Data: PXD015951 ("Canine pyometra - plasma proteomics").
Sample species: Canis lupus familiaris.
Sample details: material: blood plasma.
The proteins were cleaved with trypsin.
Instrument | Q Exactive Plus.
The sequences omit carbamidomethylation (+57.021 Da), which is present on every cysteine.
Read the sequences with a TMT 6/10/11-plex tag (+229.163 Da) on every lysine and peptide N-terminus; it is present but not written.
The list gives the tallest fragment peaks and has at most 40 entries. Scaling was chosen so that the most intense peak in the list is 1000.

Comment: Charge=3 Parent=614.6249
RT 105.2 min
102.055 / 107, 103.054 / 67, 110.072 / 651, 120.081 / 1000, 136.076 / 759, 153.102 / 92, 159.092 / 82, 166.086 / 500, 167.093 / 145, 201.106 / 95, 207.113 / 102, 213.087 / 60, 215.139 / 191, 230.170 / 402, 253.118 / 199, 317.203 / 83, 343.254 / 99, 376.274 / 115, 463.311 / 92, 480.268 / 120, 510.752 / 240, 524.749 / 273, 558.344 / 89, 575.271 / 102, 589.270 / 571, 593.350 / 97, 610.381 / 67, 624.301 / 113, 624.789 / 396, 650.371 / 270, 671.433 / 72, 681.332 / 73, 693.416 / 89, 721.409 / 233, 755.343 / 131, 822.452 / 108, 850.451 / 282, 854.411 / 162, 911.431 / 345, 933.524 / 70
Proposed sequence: FSCMVGHEALPMSF (confident, 99%)
Elemental formula: C79[13C]4H125N18[15N]O22S3
Explained intensity: 56%
Cleavages seen: 10 of 13
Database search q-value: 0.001
Peptide ends: one end was not made by the enzyme
Residues whose order the peaks leave open: F1-C3, P11-M12
Peak assignments:
102.055 / 107 immonium E, 103.054 / 67 ?, 110.072 / 651 immonium H, 120.081 / 1000 immonium F, 136.076 / 759 ?, 153.102 / 92 ?, 159.092 / 82 ?, 166.086 / 500 y1, 167.093 / 145 ?, 201.106 / 95 ?, 207.113 / 102 ?, 213.087 / 60 ?, 215.139 / 191 ?, 230.170 / 402 whole tag, 253.118 / 199 y2, 317.203 / 83 ?, 343.254 / 99 ?, 376.274 / 115 ?, 463.311 / 92 ?, 480.268 / 120 ?, 510.752 / 240 ?, 524.749 / 273 b7²⁺, 558.344 / 89 ?, 575.271 / 102 ?, 589.270 / 571 b8²⁺, 593.350 / 97 ?, 610.381 / 67 ?, 624.301 / 113 b3, 624.789 / 396 b9²⁺, 650.371 / 270 ?, 671.433 / 72 ?, 681.332 / 73 b10²⁺, 693.416 / 89 ?, 721.409 / 233 ?, 755.343 / 131 b4, 822.452 / 108 ?, 850.451 / 282 ?, 854.411 / 162 b5, 911.431 / 345 b6, 933.524 / 70 ?